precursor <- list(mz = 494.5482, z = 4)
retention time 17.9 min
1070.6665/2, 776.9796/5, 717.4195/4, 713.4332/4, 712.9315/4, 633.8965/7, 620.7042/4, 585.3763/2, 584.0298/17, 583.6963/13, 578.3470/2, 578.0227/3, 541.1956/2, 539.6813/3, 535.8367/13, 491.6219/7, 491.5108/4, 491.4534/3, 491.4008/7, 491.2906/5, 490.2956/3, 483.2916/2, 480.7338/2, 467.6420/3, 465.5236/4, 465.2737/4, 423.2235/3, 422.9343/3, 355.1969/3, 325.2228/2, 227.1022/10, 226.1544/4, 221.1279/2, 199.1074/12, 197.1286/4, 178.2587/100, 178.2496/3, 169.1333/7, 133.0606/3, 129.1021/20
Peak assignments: y1 = 133.0606, a2 = 199.1074, b2 = 227.1022, PVK internal = 325.2228, b7++ = 355.1969, y12+++ = 422.9343, b4 = 423.2235, PVKSA internal = 483.2916, precursor-NH3++++ = 490.2956, y10++ = 535.8367, y17+++ = 583.6963, y17+++ iso1 = 584.0298, y11++ = 585.3763, y12++ = 633.8965, y14++ = 712.9315, y14++ iso1 = 713.4332, y7 = 717.4195, y15++ = 776.9796, y10 = 1070.6665
Match: PEPVKSAPVPKKGSKKAIN
Confidence: 90%
PTMs: none
Molecular formula: C89H155N25O25
Monoisotopic mass: 1974.1626 Da
Mass error: +0.6 ppm
Share of listed intensity explained: 37%
Bond coverage: 8 of 18
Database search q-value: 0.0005
Protein match: Histone H2B type 1-M (H2BC14, Q99879)
Location: 2-20
Organism: Homo sapiens
Observed mass: 1974.164 Da
Residues whose order the peaks leave open: P1-E2, P3-V4, S6-A7, P10-K12, G13-I18

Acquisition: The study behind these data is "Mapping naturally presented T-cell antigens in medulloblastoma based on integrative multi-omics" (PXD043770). Sampled organism(s): Homo sapiens. Recorded for this sample: material: brain tumor tissue; clinical group: medulloblastoma; extract: HLA class II immunoprecipitation (Tü39 and L243). No protease was used to prepare these peptides. Which instrument and fragmentation? Orbitrap Fusion Lumos and HCD.